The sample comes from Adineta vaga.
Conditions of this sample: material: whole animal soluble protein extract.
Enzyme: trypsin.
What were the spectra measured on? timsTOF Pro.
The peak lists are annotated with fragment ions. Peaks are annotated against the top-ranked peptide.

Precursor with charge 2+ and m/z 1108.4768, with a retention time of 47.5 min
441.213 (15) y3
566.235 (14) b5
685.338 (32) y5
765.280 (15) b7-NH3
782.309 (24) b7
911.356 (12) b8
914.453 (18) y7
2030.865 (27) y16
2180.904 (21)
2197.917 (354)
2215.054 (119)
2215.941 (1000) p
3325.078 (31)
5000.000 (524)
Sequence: QGHNETDEPM[Oxidation]FTQPFMYK - strong, 90%
PTMs: oxidation on M10
Molecular formula: C97H138N24O32S2
Share of listed intensity explained: 52%